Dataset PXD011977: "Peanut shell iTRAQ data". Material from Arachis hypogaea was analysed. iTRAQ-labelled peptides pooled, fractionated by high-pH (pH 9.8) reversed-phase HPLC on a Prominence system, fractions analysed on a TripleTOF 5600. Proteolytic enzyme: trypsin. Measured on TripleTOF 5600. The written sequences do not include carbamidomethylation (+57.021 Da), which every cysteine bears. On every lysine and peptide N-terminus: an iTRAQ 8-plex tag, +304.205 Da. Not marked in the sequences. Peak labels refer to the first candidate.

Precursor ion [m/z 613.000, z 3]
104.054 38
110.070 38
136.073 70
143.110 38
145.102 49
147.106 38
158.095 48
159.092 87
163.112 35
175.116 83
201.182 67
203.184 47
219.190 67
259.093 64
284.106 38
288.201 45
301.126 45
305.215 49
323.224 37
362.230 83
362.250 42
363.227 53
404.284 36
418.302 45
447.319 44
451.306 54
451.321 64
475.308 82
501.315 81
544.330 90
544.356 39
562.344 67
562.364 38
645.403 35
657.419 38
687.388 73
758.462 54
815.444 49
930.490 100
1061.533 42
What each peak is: y1 +R at 175.116; y2 +L at 288.201; y4 +NV at 501.315; y5 +W at 687.388; y6 +Q at 815.444; y7 +D at 930.490; y8 +M at 1061.533; b1 +G at 362.230; b2 +I at 475.308; b3 +S at 562.344; y1-NH3 at 158.095; b3-H2O at 544.330; b4-H2O at 657.419; b5-H2O at 758.462; a2 at 447.319; internal WN at 301.126; immonium M at 104.054; immonium W at 159.092
Matches:
  GISLTMDQWNVLR (prob. 0.99)
Molecular formula: C74[13C]7H133N22[15N]O23S | Monoisotopic mass: 1835.9871 Da | Cleavages seen: 10 of 12 | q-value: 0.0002 | Observed mass: 1835.978 Da | Stretches of unproven order: L4-T5, N10-V11